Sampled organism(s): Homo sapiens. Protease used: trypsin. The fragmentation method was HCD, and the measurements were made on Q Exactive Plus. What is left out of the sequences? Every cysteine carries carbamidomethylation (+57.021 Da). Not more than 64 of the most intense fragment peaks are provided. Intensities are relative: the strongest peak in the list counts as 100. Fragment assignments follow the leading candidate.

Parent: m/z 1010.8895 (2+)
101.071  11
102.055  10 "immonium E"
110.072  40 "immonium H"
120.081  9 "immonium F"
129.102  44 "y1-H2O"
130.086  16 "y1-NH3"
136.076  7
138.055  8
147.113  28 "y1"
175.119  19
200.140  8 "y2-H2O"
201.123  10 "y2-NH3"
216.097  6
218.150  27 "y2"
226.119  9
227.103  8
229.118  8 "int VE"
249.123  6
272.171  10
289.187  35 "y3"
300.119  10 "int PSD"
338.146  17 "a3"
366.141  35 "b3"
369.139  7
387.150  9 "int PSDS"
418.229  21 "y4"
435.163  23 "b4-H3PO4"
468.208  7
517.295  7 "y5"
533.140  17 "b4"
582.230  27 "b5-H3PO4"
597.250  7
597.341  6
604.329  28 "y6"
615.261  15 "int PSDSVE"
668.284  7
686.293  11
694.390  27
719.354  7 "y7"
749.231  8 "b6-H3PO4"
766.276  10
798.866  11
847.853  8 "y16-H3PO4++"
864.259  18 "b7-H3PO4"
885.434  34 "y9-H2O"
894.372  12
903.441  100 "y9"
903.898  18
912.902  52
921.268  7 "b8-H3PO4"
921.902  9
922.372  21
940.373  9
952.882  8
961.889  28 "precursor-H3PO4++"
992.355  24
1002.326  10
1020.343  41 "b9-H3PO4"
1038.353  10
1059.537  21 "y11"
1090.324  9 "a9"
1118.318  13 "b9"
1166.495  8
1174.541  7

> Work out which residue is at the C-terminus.
K = lysine.

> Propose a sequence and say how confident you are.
{"(ac)-ADHS(ph)FS(ph)DGVPSDSVEAAK": 0.90}

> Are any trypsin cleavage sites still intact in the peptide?
No missed sites.

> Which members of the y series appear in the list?
y1, y2, y3, y4, y5, y6, y7, y9 and y11.